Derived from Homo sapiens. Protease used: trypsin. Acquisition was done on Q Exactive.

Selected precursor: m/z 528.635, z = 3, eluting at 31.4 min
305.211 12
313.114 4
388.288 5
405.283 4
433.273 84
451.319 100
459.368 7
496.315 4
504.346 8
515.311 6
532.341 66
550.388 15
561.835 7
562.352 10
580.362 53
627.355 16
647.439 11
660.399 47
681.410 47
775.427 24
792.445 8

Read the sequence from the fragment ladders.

The precursor at m/z 528.635, charge 3+, has a neutral mass of 1582.883 Da.

y fragments, read from the C-terminus, starting with one water and one proton (19.018):
y1 451.319: +432.301 = K(+304.21)
y2 580.362: +129.043 = E
y3 681.410: +101.048 = T
From the end of the y ladder to the whole peptide (MH+): 902.48 = an unresolved gap

The b ions, taken from the N-terminus, build up from a proton (1.007):
b1 433.273: +432.266 = Q with the terminal +304.21
b2 532.341: +99.068 = V
b3 660.399: +128.058 = Q
b4 775.427: +115.028 = D

Given the precursor mass, the b ion at 775.427 and the y ion at 681.410 break bonds that are 128.06 apart: Q

The peptide [TMTpro]-QVQDQTEK[TMTpro] is the match, with a theoretical mass of 1582.881 Da.

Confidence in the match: confident
Assignments: {"433.273": "b1", "451.319": "y1", "504.346": "a2", "515.311": "b2-NH3", "532.341": "b2", "562.352": "y2-H2O", "580.362": "y2", "660.399": "b3", "681.410": "y3", "775.427": "b4", "792.445": "y4-NH3"}